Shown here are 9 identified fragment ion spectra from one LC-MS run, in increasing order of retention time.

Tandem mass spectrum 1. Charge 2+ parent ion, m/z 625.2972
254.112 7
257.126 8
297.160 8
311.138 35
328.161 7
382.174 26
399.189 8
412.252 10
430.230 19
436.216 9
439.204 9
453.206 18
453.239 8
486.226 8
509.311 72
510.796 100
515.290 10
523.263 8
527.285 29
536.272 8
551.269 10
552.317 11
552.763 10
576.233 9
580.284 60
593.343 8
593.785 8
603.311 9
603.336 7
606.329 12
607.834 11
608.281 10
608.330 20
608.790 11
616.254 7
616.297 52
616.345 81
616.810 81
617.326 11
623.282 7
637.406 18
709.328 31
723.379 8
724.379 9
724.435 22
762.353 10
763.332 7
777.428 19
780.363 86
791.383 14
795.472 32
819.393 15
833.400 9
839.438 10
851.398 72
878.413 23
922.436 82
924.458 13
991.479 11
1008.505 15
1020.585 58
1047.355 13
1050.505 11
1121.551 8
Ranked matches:
* QAQAAAEGGYQR (prob. 99%)
Modifications: none | Neutral mass: 1248.580 Da
Fragment annotation:
- 311.138: b3-NH3
- 328.161: b3
- 382.174: b4-NH3
- 453.206: b5-NH3
- 523.263: y4
- 552.763: y11-NH3²⁺
- 580.284: y5
- 616.297: prec-H2O²⁺
- 709.328: y6
- 762.353: y7-H2O
- 763.332: y7-NH3
- 780.363: y7
- 833.400: y8-H2O
- 851.398: y8
- 922.436: y9
- 1050.505: y10
- 1121.551: y11
Another precursor seems to contribute: QTPQASKPPAPK (2+), giving y5 509.311, y6 637.406, y7 724.435, y8 795.472, y10 1020.585

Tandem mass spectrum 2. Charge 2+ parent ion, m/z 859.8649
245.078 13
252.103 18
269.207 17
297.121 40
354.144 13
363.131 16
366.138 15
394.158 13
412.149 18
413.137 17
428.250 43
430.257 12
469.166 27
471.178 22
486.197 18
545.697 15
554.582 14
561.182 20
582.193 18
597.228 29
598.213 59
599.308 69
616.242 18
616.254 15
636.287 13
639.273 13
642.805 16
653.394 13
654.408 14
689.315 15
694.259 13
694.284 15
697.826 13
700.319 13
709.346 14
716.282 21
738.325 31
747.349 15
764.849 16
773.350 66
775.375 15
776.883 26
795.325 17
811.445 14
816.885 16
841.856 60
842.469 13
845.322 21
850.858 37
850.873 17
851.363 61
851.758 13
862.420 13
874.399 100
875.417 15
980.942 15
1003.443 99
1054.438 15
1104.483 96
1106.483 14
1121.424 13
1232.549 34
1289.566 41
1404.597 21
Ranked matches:
* ENADGQTETC[Propionamide]TTYSK (prob. 99%)
Modifications: propionamide on C10 | Neutral mass: 1717.715 Da
Fragment annotation:
- 297.121: b3-H2O
- 412.149: b4-H2O
- 413.137: b4-NH3
- 469.166: b5-H2O
- 597.228: b6-H2O
- 598.213: b6-NH3
- 599.308: y5
- 636.287: y11-H2O²⁺
- 694.284: y12-NH3²⁺
- 716.282: b7
- 738.325: y13²⁺
- 773.350: y6
- 795.325: y14²⁺
- 845.322: b8
- 850.858: prec-H2O²⁺
- 851.363: prec-NH3²⁺
- 874.399: y7
- 1003.443: y8
- 1104.483: y9
- 1232.549: y10
- 1289.566: y11
- 1404.597: y12

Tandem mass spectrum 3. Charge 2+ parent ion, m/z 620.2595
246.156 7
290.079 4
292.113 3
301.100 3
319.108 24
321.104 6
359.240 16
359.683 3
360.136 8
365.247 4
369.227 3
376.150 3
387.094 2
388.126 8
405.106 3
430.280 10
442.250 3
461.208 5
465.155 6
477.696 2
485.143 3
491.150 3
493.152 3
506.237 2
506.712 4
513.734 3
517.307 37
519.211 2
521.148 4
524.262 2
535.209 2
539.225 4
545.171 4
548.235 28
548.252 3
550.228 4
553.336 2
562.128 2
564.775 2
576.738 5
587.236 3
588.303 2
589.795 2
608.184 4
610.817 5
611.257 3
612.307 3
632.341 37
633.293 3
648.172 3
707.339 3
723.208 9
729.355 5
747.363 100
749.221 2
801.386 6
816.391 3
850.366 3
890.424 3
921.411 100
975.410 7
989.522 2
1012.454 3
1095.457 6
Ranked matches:
* SGC[Propionamide]C[Propionamide]DDSALAR (prob. 99%)
Modifications: propionamide on C3 and propionamide on C4 | Neutral mass: 1238.504 Da
Fragment annotation:
- 246.156: y2
- 290.079: int C[Propionamide]D
- 301.100: b3-H2O
- 319.108: b3
- 359.240: y3
- 405.106: int C[Propionamide]DD
- 430.280: y4
- 461.208: y8²⁺
- 493.152: b4
- 517.307: y5
- 521.148: int GC[Propionamide]C[Propionamide]D
- 539.225: y9-H2O²⁺
- 548.235: y9²⁺
- 576.738: y10²⁺
- 608.184: b5
- 611.257: prec-H2O²⁺
- 632.341: y6
- 723.208: b6
- 729.355: y7-H2O
- 747.363: y7
- 921.411: y8
- 1095.457: y9

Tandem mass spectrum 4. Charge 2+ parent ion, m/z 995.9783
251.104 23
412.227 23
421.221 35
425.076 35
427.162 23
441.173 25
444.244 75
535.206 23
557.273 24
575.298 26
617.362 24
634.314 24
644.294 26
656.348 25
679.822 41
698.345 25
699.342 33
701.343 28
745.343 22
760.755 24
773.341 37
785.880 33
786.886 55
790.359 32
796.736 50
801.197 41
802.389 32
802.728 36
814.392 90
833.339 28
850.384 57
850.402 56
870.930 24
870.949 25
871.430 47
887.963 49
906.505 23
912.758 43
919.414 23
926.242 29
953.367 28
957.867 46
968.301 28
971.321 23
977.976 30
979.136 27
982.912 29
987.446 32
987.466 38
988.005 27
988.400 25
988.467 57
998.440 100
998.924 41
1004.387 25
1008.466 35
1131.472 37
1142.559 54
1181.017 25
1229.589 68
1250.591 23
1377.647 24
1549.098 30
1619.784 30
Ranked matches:
* SYLGPGSTSPLETSGNPNGR (prob. 90%)
Modifications: none | Neutral mass: 1989.942 Da
Fragment annotation:
- 251.104: b2
- 557.273: y5
- 644.294: b7-H2O
- 701.343: y7
- 745.343: b8-H2O
- 785.880: y16²⁺
- 802.389: y8
- 814.392: y17²⁺
- 850.402: b9
- 870.930: y18²⁺
- 871.430: y18²⁺ M+1
- 987.466: prec-NH3²⁺
- 1377.647: b14

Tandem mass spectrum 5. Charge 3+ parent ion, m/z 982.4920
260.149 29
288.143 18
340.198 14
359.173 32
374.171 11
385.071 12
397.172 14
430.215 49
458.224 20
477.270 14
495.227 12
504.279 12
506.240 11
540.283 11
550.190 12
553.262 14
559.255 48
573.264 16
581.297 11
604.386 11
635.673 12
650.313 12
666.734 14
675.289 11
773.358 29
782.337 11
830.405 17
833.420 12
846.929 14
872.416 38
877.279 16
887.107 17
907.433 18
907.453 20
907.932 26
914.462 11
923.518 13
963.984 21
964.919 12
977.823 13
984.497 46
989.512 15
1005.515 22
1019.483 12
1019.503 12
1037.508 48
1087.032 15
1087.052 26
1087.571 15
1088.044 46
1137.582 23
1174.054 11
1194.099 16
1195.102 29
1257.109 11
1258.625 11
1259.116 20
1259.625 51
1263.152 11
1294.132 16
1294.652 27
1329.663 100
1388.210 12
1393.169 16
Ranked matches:
* C[Propionamide]LAAEDVVFIGPDTHAIQAM[Oxidation]GDKIESK (prob. 90%)
Modifications: propionamide on C1 and oxidation on M20 | Neutral mass: 2944.454 Da
Fragment annotation:
- 288.143: b2
- 359.173: b3
- 430.215: b4
- 553.262: y10-NH3²⁺
- 559.255: b5
- 773.358: b7
- 830.405: y15²⁺
- 872.416: b8
- 907.433: y17²⁺
- 907.932: y17²⁺ M+1
- 963.984: y18²⁺
- 1005.515: y19-CH4SO²⁺
- 1019.483: b9
- 1037.508: y19²⁺
- 1087.052: y20²⁺
- 1194.099: y22²⁺
- 1258.625: y23²⁺
- 1259.116: y23²⁺ M+1
- 1259.625: y23²⁺ M+2
- 1294.132: y24²⁺
- 1329.663: y25²⁺

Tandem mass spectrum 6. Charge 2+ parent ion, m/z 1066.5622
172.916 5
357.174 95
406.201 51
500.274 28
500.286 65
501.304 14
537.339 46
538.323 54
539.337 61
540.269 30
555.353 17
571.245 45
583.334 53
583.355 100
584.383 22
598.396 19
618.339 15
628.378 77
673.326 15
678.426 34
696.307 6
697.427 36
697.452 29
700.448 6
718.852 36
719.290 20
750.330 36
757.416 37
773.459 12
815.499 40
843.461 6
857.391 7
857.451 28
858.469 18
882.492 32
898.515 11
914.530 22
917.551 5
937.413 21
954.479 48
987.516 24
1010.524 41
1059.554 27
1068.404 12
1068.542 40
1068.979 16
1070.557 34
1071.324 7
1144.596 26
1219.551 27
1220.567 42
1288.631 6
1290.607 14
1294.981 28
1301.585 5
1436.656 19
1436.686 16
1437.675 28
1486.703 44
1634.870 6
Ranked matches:
* ILGADLIFAC[Propionamide]GETEKPEVR (prob. 90%)
Modifications: propionamide on C10 | Neutral mass: 2131.110 Da
Fragment annotation:
- 357.174: int LGAD
- 500.286: y4
- 555.353: a6
- 583.355: b6
- 628.378: y5
- 678.426: b7-H2O
- 718.852: y12²⁺
- 757.416: y6
- 858.469: y7
- 914.530: b9
- 987.516: y8
- 1070.557: b10-H2O
- 1436.686: y12
- 1486.703: b14-H2O

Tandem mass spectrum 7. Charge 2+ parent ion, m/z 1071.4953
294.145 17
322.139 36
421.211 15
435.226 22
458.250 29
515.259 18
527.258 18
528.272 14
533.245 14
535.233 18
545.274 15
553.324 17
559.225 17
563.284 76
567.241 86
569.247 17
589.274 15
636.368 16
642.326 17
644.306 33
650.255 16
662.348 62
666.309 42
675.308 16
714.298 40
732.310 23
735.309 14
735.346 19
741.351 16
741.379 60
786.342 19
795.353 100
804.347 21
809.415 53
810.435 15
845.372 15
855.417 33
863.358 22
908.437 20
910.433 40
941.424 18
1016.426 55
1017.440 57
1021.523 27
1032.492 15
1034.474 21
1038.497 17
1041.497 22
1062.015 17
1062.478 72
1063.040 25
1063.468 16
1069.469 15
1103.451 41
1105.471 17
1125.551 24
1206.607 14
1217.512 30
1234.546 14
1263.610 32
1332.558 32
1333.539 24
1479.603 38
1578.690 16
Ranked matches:
* ELGEDSTFGNALIEVGESM[Oxidation]K (prob. 90%)
Modifications: oxidation on M19 | Neutral mass: 2140.976 Da
Fragment annotation:
- 294.145: y2
- 567.241: y5
- 666.309: y6
- 714.298: b7-H2O
- 732.310: b7
- 795.353: y7
- 908.437: y8
- 941.424: y18-H2O²⁺
- 1021.523: y9
- 1062.478: prec-H2O²⁺
- 1103.451: b11-H2O
- 1206.607: y11
- 1217.512: b12-NH3
- 1234.546: b12
- 1263.610: y12
Another precursor seems to contribute: SSFLQVFNNSPDESSYYR (2+), giving b3 322.139, b5 563.284, b6 662.348, y5 675.308, y6 804.347, b7 809.415, y8 1016.426

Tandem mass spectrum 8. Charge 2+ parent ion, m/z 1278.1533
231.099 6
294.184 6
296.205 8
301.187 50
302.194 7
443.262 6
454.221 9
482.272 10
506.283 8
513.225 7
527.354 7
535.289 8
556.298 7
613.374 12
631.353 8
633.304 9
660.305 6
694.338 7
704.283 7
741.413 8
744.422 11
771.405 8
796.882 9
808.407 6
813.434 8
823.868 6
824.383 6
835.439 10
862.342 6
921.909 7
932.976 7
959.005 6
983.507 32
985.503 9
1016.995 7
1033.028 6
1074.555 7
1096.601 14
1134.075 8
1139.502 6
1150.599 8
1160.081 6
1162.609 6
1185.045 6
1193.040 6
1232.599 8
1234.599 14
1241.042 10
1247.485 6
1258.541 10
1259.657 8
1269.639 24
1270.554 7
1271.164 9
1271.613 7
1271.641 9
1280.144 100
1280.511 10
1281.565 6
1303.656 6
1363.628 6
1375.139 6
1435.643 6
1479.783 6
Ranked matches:
* FPVVAVMSTGNELLNPEDDLLPGK (prob. 90%)
Modifications: none | Neutral mass: 2554.292 Da
Fragment annotation:
- 301.187: y3
- 443.262: b4
- 527.354: y5
- 613.374: b6
- 744.422: b7
- 813.434: b8-H2O
- 983.507: y9
- 1232.599: b12
- 1269.639: prec-NH3²⁺

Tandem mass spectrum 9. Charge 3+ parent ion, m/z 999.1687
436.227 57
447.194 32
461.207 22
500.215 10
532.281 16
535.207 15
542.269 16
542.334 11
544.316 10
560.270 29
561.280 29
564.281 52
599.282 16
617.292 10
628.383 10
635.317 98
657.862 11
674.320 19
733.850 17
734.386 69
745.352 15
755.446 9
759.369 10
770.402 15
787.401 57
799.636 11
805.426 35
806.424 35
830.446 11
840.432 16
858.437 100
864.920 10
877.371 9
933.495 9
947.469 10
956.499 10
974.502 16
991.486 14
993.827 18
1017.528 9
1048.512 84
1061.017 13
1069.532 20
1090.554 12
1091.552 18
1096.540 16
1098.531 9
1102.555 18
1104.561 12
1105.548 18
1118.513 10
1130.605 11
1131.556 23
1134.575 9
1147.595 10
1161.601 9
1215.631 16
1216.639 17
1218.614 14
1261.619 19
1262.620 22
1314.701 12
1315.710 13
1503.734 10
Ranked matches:
* VSMELGGLAPFIVFDSANVDQAVAGAMASK (prob. 99%)
Modifications: none | Neutral mass: 2994.484 Da
Fragment annotation:
- 436.227: y4
- 447.194: b4
- 461.207: int SMEL
- 532.281: a5
- 542.269: b5-H2O
- 560.270: b5
- 564.281: y6
- 599.282: b6-H2O
- 617.292: b6
- 635.317: y7
- 674.320: b7
- 734.386: y8
- 787.401: b8
- 805.426: y9
- 806.424: y9 M+1
- 830.446: a9
- 840.432: b9-H2O
- 858.437: b9
- 933.495: y10
- 947.469: y19²⁺
- 1048.512: y11
- 1061.017: y21-NH3²⁺
- 1069.532: y21²⁺
- 1096.540: y22-NH3²⁺
- 1102.555: b11
- 1147.595: y12
- 1161.601: y23²⁺
- 1215.631: b12
- 1216.639: b12 M+1
- 1218.614: y25²⁺
- 1261.619: y13
- 1262.620: y13 M+1
- 1314.701: b13
- 1315.710: b13 M+1

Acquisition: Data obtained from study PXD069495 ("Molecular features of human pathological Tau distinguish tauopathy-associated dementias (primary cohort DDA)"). Sampled organism(s): Homo sapiens. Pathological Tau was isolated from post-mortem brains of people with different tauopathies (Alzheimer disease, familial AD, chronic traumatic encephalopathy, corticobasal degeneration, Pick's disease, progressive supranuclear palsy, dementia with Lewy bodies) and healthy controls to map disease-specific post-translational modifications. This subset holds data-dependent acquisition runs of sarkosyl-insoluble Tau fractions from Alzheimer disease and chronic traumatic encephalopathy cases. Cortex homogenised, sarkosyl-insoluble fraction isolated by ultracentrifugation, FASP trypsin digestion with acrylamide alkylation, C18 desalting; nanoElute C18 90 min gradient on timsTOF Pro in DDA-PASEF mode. Recorded for this sample: material: cerebral cortex; clinical group: chronic traumatic encephalopathy; extract: sarkosyl-insoluble fraction. The peptides come from proteins digested with trypsin. Data acquired on timsTOF Pro.